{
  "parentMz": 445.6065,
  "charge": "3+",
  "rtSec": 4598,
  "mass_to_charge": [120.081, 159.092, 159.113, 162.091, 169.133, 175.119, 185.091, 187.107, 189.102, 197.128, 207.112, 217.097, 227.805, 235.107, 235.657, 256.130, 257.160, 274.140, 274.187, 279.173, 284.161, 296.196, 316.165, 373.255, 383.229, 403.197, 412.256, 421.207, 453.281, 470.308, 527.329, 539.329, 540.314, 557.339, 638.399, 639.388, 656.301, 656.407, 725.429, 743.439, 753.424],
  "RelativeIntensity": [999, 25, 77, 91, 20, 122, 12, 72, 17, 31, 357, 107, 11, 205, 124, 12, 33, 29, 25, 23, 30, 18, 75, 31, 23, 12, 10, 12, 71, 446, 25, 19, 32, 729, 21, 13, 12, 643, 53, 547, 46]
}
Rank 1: GKLEAIITPPPAK
Est. probability: 60%
Neutral mass: 1333.798 Da
Peak assignments: 412.26 = y4+, 639.39 = y12++, 453.28 = b9-H2O++
Apparently also in the isolation window: FSVSPVVR (2+), giving 175.12 = y1+, 235.11 = b2+, 274.19 = y2+, 373.26 = y3+, 421.21 = b4+, 470.31 = y4+, 557.34 = y5+, 656.41 = y6+, 743.44 = y7+

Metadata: The sample under study is from Mus musculus. Digestion was done with trypsin. MS/MS on Orbitrap Exploris 480, fragmentation by HCD.